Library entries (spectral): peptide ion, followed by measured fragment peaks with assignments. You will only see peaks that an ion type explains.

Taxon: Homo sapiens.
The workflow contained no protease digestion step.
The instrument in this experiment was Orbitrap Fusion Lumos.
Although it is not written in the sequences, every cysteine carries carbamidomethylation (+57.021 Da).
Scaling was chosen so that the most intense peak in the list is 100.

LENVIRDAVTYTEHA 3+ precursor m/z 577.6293
• 110.071 → 7.9 [H immonium]
• 136.075 → 3.8 [Y immonium]
• 215.139 → 22.3 [a_2+]
• 227.113 → 14.6 [y_2+]
• 243.133 → 13.2 [b_2+]
• 356.156 → 4.2 [y_3+]
• 357.175 → 4.9 [b_3+]
• 457.201 → 5.4 [y_4+]
• 620.266 → 6.4 [y_5+]
• 721.313 → 20.2 [y_6+]
• 911.494 → 14.2 [b_8+]
• 1010.560 → 3.8 [b_9+]
• 1275.630 → 14.9 [y_11+]
• 1488.741 → 100.0 [y_13+]
• 1599.768 → 14.2 [y_14-H2O+]
• 1617.781 → 66.4 [y_14+]
Est. probability: 0.99

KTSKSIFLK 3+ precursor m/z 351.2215
• 120.081 → 31.4 [F immonium]
• 129.102 → 100.0 [y_1-H2O+]
• 130.086 → 27.2 [y_1-NH3+]
• 147.112 → 37.4 [y_1+]
• 258.144 → 5.0 [b_5-NH3++]
• 260.196 → 31.4 [y_2+]
• 317.181 → 7.5 [b_3+]
• 348.190 → 11.9 [SIF internal]
• 404.214 → 6.7 [TSKS internal]
• 407.264 → 34.6 [y_3+]
• 462.280 → 8.8 [y_8++]
• 520.348 → 5.7 [y_4+]
• 607.381 → 22.3 [y_5+]
• 822.508 → 11.9 [y_7+]
Est. probability: 0.99